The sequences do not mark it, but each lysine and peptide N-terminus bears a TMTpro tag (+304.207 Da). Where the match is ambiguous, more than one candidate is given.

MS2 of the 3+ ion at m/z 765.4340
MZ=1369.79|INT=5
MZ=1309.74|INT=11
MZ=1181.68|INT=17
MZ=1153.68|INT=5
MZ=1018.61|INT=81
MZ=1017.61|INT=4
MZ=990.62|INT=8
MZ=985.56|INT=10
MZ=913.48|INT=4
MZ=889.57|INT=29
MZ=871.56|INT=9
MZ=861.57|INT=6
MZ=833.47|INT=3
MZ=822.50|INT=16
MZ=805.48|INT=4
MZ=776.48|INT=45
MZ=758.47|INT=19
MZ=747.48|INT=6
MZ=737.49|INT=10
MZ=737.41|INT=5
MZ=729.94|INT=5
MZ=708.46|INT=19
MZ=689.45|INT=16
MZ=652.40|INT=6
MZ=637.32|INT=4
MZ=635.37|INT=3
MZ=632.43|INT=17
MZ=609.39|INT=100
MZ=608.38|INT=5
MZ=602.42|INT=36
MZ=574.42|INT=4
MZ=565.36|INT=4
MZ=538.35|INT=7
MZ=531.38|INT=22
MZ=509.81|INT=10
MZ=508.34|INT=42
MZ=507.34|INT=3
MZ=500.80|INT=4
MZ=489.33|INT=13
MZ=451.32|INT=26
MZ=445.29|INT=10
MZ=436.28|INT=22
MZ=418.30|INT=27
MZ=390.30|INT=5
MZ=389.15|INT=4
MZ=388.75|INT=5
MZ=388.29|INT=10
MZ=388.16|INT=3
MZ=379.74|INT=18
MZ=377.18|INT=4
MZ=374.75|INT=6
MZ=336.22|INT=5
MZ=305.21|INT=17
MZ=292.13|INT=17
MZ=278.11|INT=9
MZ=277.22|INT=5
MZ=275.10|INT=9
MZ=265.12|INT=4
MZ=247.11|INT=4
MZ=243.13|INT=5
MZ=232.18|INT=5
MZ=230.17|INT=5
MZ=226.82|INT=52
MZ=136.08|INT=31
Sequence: LITGSLEYQYNVTGK
Reliability: secure, 99%
Other candidates: nothing close
Modifications: only the fixed ones
Elemental formula: C92[13C]14H170N20[15N]4O31
Calculated mass: 2293.2815 Da
Error: -0.6 ppm
Share of listed intensity explained: 66%
Bond coverage: 14 of 14
Observed mass: 2293.280 Da
Ions assigned: immonium Y = 136.08, int(LE) = 243.13, int(YN) = 278.11, int(YQ) = 292.13, intact tag = 305.21, int(YNV) = 377.18, a1 = 390.30, b1 = 418.30, y1 = 451.32, y2 = 508.34, b2 = 531.38, y3 = 609.39, b3 = 632.43, b4 = 689.45, y4 = 708.46, b5-H2O = 758.47, b5 = 776.48, y5-NH3 = 805.48, y5 = 822.50, a6 = 861.57, b6-H2O = 871.56, b6 = 889.57, y6 = 985.56, a7 = 990.62, b7 = 1018.61, a8 = 1153.68, b8 = 1181.68, b9 = 1309.74

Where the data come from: Digest: trypsin. The spectra were recorded on Orbitrap Fusion Lumos.